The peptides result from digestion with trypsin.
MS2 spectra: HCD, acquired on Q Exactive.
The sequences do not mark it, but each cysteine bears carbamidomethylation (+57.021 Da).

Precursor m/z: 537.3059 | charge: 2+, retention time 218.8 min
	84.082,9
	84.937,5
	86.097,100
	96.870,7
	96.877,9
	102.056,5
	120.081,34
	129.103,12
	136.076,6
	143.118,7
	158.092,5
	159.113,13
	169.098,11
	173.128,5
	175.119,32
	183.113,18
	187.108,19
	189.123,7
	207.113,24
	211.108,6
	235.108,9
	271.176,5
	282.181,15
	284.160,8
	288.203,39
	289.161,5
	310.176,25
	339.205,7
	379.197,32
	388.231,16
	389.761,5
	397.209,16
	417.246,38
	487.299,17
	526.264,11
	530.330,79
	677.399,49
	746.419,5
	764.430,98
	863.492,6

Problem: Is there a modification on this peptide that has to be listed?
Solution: Yes, as follows: cyclisation to pyroglutamate on the N-terminus.

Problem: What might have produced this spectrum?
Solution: (-17.03)-QVVSFLELR
Conf.: high

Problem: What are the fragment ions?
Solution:
mz,ion
175.119,y1
288.203,y2
417.246,y3
530.330,y4
677.399,y5
339.205,y5++
764.430,y6
863.492,y7
211.108,b2
310.176,b3
397.209,b4
158.092,y1-NH3
271.176,y2-NH3
746.419,y6-H2O
379.197,b4-H2O
526.264,b5-H2O
183.113,a2
282.181,a3
159.113,VS-CO internal
169.098,VS-H2O internal
187.108,VS internal
207.113,SF-CO internal
235.108,SF internal
86.097,L/I immonium
102.056,E immonium
120.081,F immonium

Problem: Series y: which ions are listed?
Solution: y1, y2, y3, y4, y5, y6 and y7.

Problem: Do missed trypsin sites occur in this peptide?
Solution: No.

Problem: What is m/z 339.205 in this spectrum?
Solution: At m/z 339.205: y5++, corresponding to the last 5 residues (FLELR), charge 2+.

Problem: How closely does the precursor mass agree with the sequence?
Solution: Theoretical m/z = 537.3031, thus error = +5.2 ppm.